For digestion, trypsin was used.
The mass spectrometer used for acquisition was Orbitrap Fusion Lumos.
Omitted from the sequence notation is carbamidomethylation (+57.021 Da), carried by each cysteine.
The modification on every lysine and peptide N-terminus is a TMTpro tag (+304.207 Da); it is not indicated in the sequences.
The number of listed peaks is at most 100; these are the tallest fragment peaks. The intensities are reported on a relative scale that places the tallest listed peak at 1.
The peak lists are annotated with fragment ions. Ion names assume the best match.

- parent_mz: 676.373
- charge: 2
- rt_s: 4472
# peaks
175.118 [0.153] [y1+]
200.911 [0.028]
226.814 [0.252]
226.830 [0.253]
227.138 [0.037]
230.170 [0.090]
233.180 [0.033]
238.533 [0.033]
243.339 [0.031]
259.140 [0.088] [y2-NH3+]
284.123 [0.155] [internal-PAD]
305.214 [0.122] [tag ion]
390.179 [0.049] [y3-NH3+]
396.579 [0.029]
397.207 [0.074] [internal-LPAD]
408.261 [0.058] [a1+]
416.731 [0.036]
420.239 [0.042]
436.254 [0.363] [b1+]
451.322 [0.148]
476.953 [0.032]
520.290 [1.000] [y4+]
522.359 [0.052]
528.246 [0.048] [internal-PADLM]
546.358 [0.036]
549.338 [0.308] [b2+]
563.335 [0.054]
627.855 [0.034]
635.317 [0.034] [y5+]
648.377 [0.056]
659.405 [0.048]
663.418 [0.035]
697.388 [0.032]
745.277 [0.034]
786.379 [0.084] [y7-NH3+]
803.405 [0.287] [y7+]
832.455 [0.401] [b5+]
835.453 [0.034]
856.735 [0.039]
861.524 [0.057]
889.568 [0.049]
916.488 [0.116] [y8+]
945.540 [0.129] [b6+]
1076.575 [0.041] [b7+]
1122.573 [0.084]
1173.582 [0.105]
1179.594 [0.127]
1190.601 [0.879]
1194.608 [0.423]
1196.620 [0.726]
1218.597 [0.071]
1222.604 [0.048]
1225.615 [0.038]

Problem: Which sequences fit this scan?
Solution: MLPADLMTR
ID confidence: 99%

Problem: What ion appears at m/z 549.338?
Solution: The signal at m/z 549.338 is annotated b2+: the first 2 residues (ML), charge 1+.

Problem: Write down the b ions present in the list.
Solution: b1, b2, b5, b6 and b7.

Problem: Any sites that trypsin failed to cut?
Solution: Count: 0.